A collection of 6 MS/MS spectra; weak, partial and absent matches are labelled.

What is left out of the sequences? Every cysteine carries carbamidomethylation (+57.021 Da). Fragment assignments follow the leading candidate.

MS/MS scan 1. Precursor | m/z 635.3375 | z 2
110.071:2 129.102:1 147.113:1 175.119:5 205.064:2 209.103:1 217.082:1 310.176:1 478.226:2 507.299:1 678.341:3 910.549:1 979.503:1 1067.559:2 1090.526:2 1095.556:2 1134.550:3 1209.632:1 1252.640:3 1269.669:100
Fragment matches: y(1) = 175.119 | y(8) = 910.549 | b(2) = 209.103 | b(10) = 1095.556 | a(10) = 1067.559 | prec = 1269.669 | H immonium = 110.071
Proposed peptide: HAEAIQNPVIR + a sodium ion in place of a proton (+21.982 Da) (site open)
How sure: 0.40

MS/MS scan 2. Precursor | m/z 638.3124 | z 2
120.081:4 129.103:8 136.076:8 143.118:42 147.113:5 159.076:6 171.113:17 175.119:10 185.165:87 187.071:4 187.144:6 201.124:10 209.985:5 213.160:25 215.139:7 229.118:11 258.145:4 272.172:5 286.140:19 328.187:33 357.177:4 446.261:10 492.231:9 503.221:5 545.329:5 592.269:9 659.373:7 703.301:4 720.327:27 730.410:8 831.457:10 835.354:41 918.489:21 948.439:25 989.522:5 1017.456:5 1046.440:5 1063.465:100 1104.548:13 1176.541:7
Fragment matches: y(1) = 175.119 | y(5) = 592.269 | y(6) = 720.327 | y(7) = 835.354 | y(8) = 948.439 | y(9) = 1063.465 | y(10) = 1176.541 | b(2) = 213.160 | b(3) = 328.187 | y(6)-17 = 703.301 | y(9)-17 = 1046.440 | a(2) = 185.165 | int ID-28 = 201.124 | int ID = 229.118 | int LDQ = 357.177
Proposed peptide: VIDLDQNTS(+27.99)SR
How sure: 0.30
Other candidates: VIDLDQNTSS(+27.99)R 0.30; VIDLDQNT(+27.99)SSR 0.25
The site of the modification is ambiguous.

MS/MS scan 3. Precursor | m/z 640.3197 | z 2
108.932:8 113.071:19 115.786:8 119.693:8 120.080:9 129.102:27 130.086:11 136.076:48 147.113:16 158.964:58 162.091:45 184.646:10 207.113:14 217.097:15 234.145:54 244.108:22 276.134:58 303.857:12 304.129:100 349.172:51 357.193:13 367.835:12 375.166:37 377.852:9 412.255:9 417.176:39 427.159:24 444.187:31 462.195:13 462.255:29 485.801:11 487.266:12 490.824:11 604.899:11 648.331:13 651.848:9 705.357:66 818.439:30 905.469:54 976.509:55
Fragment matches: y(1) = 147.113 | y(2) = 234.145 | y(3) = 349.172 | y(4) = 462.255 | y(5) = 648.331 | y(6) = 705.357 | y(7) = 818.439 | y(8) = 905.469 | y(9) = 976.509 | b(2) = 304.129 | b(3) = 375.166 | b(4) = 462.195 | y(1)-18 = 129.102 | y(1)-17 = 130.086 | b(4)-18 = 444.187 | a(1) = 162.091 | a(2) = 276.134 | int GW = 244.108 | int IGW = 357.193 | Y immonium = 136.076
Proposed peptide: (+26.02)-YNASIGWIDSK
How sure: 0.90
Theoretical neutral mass: 1278.6245 Da
Share of listed intensity explained: 71%

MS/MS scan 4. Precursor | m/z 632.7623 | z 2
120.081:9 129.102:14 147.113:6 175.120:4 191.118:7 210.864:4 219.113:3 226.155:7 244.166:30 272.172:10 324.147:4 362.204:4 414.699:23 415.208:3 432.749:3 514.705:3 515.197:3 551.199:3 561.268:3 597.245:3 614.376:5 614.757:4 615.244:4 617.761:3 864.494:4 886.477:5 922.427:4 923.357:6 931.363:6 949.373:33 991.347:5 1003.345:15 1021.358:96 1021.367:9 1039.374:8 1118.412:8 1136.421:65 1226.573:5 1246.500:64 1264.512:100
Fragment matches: y(1) = 147.113 | y(2) = 244.166 | y(10)^2 = 597.245 | b(2) = 219.113 | b(5) = 561.268 | b(9) = 1021.358 | b(10) = 1118.412 | y(1)-18 = 129.102 | y(2)-18 = 226.155 | y(9)-18^2 = 514.705 | y(9)-17^2 = 515.197 | b(9)-18 = 1003.345 | a(2) = 191.118 | prec = 1264.512 | F immonium = 120.081
Proposed peptide: AFNEVYGSDPK with a calcium ion in place of two protons (+37.947 Da) (unlocalised)
How sure: 0.90

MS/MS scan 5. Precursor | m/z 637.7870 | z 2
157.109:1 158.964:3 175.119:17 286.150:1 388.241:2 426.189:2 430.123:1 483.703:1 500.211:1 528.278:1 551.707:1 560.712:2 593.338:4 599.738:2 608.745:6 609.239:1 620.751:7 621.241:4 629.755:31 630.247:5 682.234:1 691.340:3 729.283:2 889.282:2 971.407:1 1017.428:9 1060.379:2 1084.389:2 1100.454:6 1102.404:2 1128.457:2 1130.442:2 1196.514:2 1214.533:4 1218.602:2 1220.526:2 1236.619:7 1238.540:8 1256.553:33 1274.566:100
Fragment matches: y(1) = 175.119 | b(2) = 286.150 | b(7) = 971.407 | b(8) = 1100.454 | y(1)-18 = 157.109 | prec = 1274.566
Proposed peptide: EREYEIIER, carrying a calcium ion in place of two protons (+37.947 Da) at an undetermined site
How sure: 0.35

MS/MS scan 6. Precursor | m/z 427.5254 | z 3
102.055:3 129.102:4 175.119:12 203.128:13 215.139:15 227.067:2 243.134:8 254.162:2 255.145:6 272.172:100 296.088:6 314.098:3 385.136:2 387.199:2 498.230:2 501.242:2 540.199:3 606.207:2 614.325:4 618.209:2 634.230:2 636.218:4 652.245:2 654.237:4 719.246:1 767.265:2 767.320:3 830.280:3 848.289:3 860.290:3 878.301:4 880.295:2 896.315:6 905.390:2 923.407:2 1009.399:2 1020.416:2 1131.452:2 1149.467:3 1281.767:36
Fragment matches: nothing assigned
Proposed peptide: not identified

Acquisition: Sample species: Candidatus Nitrosocaldus cavascurensis. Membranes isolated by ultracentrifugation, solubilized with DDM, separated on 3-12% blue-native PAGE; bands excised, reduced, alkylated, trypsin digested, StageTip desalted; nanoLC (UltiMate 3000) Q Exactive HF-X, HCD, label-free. Cleavage enzyme: trypsin. The software merged each recognised isotope cluster into one peak at charge 1.